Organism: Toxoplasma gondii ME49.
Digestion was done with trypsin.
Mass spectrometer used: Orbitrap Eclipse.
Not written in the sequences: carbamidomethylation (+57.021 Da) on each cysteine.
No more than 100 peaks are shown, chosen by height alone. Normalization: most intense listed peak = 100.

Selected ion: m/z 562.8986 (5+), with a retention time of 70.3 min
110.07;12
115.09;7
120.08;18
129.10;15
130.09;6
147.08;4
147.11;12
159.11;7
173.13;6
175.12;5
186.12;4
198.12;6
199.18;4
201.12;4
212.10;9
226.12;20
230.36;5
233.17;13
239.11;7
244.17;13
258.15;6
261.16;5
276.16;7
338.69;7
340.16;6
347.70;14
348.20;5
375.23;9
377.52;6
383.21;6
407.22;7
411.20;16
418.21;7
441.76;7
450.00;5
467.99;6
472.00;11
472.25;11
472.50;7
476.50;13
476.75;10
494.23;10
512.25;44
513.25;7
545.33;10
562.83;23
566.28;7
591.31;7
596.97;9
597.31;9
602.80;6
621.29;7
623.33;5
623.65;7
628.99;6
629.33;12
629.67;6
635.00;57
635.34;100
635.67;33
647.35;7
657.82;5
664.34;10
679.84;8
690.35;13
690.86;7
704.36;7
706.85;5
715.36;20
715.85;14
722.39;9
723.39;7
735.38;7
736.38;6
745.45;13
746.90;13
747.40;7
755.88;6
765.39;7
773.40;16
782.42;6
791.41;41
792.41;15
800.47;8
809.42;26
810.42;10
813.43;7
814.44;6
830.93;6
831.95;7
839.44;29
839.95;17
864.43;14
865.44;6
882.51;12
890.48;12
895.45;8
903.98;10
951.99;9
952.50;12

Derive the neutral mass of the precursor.
Computed: 2809.457 Da. Method: (m/z − 1.00728) × 5.

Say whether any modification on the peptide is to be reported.
Nope.

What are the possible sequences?
#1 SSVHTPLSVPQNALSHSWHTVAVVEK (prob. 99%)

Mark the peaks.
immonium H at 110.07, y1-H2O at 129.10, y1-NH3 at 130.09, a2 at 147.08, y1 at 147.11, internal PQ-CO at 198.12, internal PQ at 226.12, internal HT at 239.11, y2-H2O at 258.15, y2 at 276.16, internal PQN at 340.16, y3 at 375.23, a4 at 383.21, b4 at 411.20, y8 2+ at 441.76, b5-H2O at 494.23, b5 at 512.25, b5 isotope at 513.25, y5 at 545.33, y17 3+ at 635.00, y17 3+ isotope at 635.34, y17 3+ 2nd isotope at 635.67, y12 2+ at 690.35, b7 at 722.39, b7 isotope at 723.39, y7 at 745.45, y13 2+ at 746.90, y13 2+ isotope at 747.40, y14 2+ at 782.42, b8-H2O at 791.41, b8-H2O isotope at 792.41, b8 at 809.42, b8 isotope at 810.42, y15-NH3 2+ at 830.93, y15 2+ at 839.44, y15 2+ isotope at 839.95, y8 at 882.51, b9-H2O at 890.48, y17 2+ at 951.99, y17 2+ isotope at 952.50